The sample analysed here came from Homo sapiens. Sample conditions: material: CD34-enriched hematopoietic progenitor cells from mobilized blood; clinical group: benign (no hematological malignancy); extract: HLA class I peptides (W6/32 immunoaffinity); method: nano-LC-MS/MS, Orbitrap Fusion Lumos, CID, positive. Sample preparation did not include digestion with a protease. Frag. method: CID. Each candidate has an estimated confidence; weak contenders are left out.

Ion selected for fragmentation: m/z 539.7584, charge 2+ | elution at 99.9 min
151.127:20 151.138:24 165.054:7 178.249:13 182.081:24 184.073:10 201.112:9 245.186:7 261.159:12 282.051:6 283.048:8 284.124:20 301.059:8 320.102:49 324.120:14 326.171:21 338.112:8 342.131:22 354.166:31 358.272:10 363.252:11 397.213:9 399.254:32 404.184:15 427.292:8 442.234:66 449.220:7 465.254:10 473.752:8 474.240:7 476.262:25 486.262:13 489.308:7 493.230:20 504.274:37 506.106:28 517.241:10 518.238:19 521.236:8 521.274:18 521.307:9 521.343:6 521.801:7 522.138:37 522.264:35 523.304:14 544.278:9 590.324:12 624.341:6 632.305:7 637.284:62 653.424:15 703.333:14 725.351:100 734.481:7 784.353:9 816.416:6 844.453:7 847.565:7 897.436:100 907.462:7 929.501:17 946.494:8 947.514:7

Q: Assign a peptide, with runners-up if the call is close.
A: (pyro)-QEIPGEFIY (high)

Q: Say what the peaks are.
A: 182.081 (y1+), 442.234 (y3+), 725.351 (y6+), 354.166 (b3+), 637.284 (b6+), 784.353 (b7+), 897.436 (b8+), 326.171 (a3+), 284.124 (internal-PGE), 544.278 (internal-PGEFI)

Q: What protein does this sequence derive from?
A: Serine/threonine-protein kinase 17A (STK17A, Q9UEE5), residues 406 to 414.